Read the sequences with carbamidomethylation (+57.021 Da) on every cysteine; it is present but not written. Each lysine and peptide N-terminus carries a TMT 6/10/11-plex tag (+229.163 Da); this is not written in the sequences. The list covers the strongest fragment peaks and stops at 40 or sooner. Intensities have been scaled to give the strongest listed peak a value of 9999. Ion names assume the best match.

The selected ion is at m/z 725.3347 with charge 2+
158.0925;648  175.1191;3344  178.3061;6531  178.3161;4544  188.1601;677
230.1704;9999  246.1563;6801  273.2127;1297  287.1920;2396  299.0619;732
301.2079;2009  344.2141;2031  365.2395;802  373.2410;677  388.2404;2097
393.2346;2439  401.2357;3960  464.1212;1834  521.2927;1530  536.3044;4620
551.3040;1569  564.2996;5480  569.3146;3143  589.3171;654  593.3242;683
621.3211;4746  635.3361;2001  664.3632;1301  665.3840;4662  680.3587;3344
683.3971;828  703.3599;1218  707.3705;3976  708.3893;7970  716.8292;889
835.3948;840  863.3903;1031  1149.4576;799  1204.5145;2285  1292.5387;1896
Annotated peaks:
- 175.1191: y1
- 246.1563: y2
- 1149.4576: y10
- 301.2079: b1
- 388.2404: b2
- 589.3171: b4
- 703.3599: b5
- 863.3903: b6
- 1204.5145: b9
- 158.0925: y1-17
- 273.2127: a1
- 835.3948: a6
- 230.1704: intact tag
Interpretation: ASNSNCPEDAR, firm, 99%
Modified residues: only the fixed ones | Molecular formula: C53[13C]4H93N18[15N]O23S | Calculated monoisotopic mass: 1448.6517 Da | Bond coverage: 7 of 10 | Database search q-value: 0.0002 | Order not fixed by the main ion series: N3-S4, P7-D9

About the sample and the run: The origin of the sample is Arabidopsis thaliana. Conditions of this sample: strain: Col-4; material: seedlings; genotype: wild type; medium: half-strength Murashige and Skoog, 1% sucrose, agar; fraction: 5. Proteins were cut into peptides with trypsin. Acquisition: HCD on Orbitrap Fusion Lumos.